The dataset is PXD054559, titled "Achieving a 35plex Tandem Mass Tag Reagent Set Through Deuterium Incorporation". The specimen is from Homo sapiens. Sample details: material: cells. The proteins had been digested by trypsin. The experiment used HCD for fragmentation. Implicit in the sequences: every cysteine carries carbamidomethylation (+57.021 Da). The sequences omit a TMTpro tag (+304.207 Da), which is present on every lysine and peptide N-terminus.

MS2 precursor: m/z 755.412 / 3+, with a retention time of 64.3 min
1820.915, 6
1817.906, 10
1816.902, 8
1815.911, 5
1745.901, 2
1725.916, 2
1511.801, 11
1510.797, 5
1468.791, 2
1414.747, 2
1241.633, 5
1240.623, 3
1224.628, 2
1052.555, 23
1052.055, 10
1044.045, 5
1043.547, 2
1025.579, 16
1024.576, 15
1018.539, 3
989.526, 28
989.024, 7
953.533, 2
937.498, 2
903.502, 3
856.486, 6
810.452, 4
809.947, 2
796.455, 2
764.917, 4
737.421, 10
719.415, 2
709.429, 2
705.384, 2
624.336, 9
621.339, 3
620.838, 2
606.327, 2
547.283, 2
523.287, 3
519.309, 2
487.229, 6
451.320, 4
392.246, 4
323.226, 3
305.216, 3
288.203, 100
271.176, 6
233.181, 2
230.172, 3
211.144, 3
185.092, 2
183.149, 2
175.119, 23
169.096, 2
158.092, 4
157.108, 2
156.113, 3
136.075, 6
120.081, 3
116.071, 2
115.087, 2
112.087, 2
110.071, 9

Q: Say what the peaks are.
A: y1 +R = 175.119 | y2 +L = 288.203 | y5 +SGD = 547.283 | y8 +PLV = 856.486 | y10 +PA = 1024.576 | b1 +S = 392.246 | b2 +M = 523.287 | b3 +T = 624.336 | b4 +L = 737.421 | b8(2+) = 620.838 | b12(2+) = 809.947 | b16(2+) = 989.024 | y1-18 = 157.108 | y1-17 = 158.092 | y2-17 = 271.176 | y14-17 = 1510.797 | b3-18 = 606.327 | b4-18 = 719.415 | PA internal = 169.096 | LP-28 internal = 183.149 | PS internal = 185.092 | LP internal = 211.144 | imm. R-17 = 112.087 | imm. Y = 136.075 | tag ion = 305.216 | y10 isotope = 1025.579

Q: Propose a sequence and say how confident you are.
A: SMTLPSYRPAPLVSGDLR (confidence 90%)

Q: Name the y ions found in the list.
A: y1, y2, y5, y8 and y10.

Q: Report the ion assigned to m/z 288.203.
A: m/z 288.203 = y2; the last 2 residues (LR), charge 1+.